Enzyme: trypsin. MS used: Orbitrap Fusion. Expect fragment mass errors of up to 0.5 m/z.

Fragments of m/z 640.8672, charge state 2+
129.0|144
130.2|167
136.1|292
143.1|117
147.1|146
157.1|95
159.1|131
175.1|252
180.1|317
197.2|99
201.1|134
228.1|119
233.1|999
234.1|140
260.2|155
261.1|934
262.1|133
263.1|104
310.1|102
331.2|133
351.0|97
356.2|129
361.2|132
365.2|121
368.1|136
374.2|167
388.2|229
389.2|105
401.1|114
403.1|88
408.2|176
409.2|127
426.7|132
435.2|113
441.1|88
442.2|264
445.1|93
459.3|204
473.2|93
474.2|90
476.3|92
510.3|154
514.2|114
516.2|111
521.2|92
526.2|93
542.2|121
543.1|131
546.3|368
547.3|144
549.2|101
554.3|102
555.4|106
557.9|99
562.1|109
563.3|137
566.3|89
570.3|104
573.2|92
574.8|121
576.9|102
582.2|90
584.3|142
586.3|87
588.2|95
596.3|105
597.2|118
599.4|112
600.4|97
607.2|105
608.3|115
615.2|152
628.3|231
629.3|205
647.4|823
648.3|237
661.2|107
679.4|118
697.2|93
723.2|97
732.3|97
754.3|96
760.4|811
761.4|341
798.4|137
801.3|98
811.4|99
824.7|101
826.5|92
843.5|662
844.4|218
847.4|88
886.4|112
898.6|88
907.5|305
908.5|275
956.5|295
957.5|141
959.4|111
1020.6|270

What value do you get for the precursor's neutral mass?
1279.720 Da [(m/z − 1.00728) × 2].

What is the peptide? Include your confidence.
1. LFIM[+15.9949]LTSAGALK [0.99]

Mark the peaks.
147.1 (y1+); 260.2 (y2+); 331.2 (y3+); 388.2 (y4+); 459.3 (y5+); 546.3 (y6+); 647.4 (y7+); 760.4 (y8+); 907.5 (y9+); 1020.6 (y10+); 261.1 (b2+); 374.2 (b3+); 521.2 (b4+); 442.2 (y5-NH3+); 356.2 (b3-H2O+); 233.1 (a2+); 547.3 (y6+ isotope); 648.3 (y7+ isotope); 761.4 (y8+ isotope)

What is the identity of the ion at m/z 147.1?
m/z 147.1 is due to y1+, that is, the last residue (K), charge 1+.

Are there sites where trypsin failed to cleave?
Zero missed sites.